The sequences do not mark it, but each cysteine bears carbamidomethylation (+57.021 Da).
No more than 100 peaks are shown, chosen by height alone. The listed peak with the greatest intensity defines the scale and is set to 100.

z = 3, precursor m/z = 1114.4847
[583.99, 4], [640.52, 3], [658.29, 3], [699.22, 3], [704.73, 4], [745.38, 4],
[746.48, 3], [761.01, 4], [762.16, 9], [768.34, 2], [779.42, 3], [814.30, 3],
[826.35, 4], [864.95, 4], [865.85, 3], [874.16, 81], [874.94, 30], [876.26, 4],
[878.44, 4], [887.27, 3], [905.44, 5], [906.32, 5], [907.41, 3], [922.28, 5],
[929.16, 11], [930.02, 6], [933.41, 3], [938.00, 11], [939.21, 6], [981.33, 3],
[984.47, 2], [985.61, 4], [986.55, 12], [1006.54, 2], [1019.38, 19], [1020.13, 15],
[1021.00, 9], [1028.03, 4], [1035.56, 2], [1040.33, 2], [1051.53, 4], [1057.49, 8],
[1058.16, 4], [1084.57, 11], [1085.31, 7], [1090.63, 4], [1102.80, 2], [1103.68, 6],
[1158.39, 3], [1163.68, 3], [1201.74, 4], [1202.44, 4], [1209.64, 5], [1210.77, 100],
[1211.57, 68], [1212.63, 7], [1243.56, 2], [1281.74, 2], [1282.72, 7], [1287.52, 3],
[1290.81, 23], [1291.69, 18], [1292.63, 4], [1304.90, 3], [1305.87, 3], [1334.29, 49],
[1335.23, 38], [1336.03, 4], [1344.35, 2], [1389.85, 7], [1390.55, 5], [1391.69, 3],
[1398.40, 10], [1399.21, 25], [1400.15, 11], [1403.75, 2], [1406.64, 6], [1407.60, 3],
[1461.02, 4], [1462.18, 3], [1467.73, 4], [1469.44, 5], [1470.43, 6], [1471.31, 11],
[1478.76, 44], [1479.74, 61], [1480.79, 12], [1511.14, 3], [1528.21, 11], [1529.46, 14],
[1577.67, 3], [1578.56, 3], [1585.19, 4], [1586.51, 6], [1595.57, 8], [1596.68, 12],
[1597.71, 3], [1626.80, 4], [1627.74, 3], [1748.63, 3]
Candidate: TANVCESCPVGEYQPEDLQEECIKCPTK, firm
Chemical formula: C137H217N37O52S4 | Calculated mass: 3340.4356 Da | Precursor error: -1.0 ppm | Intensity explained: 42% | Bonds covered: 11 of 27 | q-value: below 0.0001 | Order not fixed by the main ion series: T1-A2, P9-Y13, P15-E20, C22-K28
Assigned peaks:
658.29	b6-NH3
762.16	b7
874.16	y14^2
906.32	y7
907.41	y7 13C
922.28	b8
929.16	y15-H2O^2
938.00	y15^2
986.55	y24^3
1019.38	b9 or y16^2
1035.56	y8
1057.49	y26^3
1210.77	y20^2
1287.52	b12-NH3
1290.81	y21^2
1334.29	y22^2
1398.40	y23^2
1467.73	b13
1478.76	y24^2
1528.21	y25^2
1585.19	y26^2
1595.57	b14

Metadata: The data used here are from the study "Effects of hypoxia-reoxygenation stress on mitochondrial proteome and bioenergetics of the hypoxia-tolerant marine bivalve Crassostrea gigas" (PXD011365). Species sampled: Magallana gigas. Conditions of this sample: material: gill mitochondria; extract: phosphoprotein-enriched mitochondrial proteins. Cleaved with trypsin. Low-resolution MS/MS; allow 0.5 m/z on fragment masses.